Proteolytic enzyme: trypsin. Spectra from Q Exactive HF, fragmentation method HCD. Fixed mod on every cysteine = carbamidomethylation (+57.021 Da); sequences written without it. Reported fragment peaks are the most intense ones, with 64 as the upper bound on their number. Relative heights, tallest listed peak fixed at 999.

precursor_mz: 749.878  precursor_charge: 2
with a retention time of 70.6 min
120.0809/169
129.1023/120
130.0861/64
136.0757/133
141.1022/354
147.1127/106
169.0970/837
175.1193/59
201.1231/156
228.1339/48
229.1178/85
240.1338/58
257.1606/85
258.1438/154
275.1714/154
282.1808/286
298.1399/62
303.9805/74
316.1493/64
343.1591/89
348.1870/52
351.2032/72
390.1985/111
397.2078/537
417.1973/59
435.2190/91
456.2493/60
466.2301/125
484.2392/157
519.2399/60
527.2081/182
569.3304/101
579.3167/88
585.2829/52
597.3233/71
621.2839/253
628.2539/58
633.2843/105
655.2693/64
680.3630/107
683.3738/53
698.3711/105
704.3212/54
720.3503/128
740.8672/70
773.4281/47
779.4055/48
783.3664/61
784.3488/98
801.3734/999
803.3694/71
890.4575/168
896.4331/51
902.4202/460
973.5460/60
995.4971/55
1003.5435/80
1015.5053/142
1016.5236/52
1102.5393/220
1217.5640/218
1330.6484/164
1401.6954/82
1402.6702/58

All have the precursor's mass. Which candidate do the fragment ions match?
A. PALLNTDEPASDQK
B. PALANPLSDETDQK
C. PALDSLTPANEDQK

Option: C; peptide: PALDSLTPANEDQK. How many b and y ions does each candidate match? 8 for A, 8 for B and 19 for C.

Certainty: almost certain, 99%
Ion assignments: 129.1023: y1-H2O; 130.0861: y1-NH3; 141.1022: a2; 147.1127: y1; 169.0970: b2; 201.1231: internal-SL; 229.1178: internal-LD; 257.1606: y2-H2O; 258.1438: y2-NH3; 275.1714: y2; 282.1808: b3; 298.1399: internal-LDS-H2O; 316.1493: internal-LDS; 390.1985: y3; 397.2078: b4; 417.1973: internal-DSLT; 466.2301: b5-H2O; 484.2392: b5; 519.2399: y4; 527.2081: internal-PANED; 569.3304: a6; 579.3167: b6-H2O; 597.3233: b6; 633.2843: y5; 655.2693: internal-PANEDQ; 680.3630: b7-H2O; 698.3711: b7; 704.3212: y6; 740.8672: parent-H2O++; 783.3664: y7-H2O; 784.3488: y7-NH3; 801.3734: y7; 902.4202: y8; 1015.5053: y9; 1102.5393: y10; 1217.5640: y11; 1330.6484: y12; 1401.6954: y13